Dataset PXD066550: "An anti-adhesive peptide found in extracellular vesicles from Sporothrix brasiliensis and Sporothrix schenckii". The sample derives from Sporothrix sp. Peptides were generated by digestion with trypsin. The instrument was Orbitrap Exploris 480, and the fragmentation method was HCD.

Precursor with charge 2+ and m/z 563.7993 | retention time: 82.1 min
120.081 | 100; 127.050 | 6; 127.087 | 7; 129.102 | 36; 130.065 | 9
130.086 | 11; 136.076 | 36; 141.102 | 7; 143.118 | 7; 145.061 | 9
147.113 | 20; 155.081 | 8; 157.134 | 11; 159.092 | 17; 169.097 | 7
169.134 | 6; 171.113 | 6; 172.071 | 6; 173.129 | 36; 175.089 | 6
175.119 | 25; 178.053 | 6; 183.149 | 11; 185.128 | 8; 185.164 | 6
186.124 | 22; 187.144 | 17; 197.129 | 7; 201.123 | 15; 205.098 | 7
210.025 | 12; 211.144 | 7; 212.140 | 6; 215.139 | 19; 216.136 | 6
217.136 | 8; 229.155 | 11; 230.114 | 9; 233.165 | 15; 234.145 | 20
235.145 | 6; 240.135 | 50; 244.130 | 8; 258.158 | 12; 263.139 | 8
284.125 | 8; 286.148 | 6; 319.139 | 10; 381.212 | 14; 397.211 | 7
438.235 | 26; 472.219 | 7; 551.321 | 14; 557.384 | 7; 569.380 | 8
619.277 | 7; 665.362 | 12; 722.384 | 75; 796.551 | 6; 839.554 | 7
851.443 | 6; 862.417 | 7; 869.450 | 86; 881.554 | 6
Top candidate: GSIFGNLGFSK (prob. 0.99)
Chemical formula: C52H79N13O15
Precursor error: +1.9 ppm
Intensity explained: 58%
Backbone bonds with an ion: 9 of 10
Protein: PH domain-containing protein (SEUCBS140593_000549, A0ABP0AQN6)
Position in protein: 364-374
Residues the ladder does not order: G1-S2
Marked peaks: y1 (147.113); y2 (234.145); y3 (381.212); y4 (438.235); y5 (551.321); y6 (665.362); y7 (722.384); y8 (869.450); b2 (145.061); y1-H2O (129.102); y1-NH3 (130.086); y2-H2O (216.136); y8-H2O (851.443); b2-H2O (127.050); b3-H2O (240.135); int. LG-CO (143.118); int. LG (171.113); int. GN (172.071); int. SI-CO (173.129); int. SI (201.123); int. FG (205.098); int. FGN (319.139); imm F (120.081)